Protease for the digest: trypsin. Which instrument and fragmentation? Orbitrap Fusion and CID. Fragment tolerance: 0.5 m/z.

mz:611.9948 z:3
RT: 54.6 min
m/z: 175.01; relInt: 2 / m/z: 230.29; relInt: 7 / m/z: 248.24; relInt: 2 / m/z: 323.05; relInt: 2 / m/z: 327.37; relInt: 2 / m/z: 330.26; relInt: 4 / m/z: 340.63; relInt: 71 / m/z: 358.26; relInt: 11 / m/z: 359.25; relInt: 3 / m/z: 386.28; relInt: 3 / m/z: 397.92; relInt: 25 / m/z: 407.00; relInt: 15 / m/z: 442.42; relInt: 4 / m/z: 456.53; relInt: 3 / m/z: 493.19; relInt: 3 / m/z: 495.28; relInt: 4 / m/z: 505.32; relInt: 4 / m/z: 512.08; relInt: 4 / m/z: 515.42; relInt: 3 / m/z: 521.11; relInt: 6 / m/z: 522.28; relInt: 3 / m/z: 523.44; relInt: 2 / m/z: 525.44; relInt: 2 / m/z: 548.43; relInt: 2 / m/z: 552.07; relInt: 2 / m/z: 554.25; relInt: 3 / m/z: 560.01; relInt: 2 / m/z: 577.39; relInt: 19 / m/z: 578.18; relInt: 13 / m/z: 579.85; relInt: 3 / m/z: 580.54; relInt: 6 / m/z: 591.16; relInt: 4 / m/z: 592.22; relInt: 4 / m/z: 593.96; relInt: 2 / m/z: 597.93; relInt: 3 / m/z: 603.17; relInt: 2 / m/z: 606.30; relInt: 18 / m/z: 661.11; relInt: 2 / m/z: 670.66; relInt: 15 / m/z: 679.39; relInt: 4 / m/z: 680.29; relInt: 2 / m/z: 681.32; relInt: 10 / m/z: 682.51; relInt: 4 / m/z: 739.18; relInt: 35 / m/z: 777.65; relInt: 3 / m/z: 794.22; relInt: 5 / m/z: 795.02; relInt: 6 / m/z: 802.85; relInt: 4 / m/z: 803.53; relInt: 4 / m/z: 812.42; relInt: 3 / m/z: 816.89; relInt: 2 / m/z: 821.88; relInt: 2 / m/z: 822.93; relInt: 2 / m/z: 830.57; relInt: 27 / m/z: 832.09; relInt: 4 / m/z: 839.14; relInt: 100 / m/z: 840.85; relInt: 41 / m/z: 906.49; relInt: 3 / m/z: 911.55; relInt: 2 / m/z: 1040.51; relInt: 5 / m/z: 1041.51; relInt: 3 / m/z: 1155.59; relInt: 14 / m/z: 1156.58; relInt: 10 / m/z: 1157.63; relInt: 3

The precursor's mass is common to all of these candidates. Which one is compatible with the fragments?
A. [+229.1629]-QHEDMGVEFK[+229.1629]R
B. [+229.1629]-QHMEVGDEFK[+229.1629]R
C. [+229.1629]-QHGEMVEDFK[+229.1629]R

Chosen: C ([+229.1629]-QHGEMVEDFK[+229.1629]R).

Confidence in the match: 0.99
Fragment assignments:
* 679.39 = y3
* 577.39 = y7(2+)
* 670.66 = y9(2+)
* 739.18 = y10(2+)
* 358.26 = b1
* 495.28 = b2
* 681.32 = b4
* 812.42 = b5
* 407.00 = b5(2+)
* 911.55 = b6
* 1040.51 = b7
* 1155.59 = b8
* 830.57 = b10(2+)
* 906.49 = y5-NH3
* 330.26 = a1
* 397.92 = y4(2+) or b5-H2O(2+)
* 606.30 = precursor-H2O(3+)
* 359.25 = b1 13C
* 682.51 = b4 13C
* 1041.51 = b7 13C
* 1156.58 = b8 13C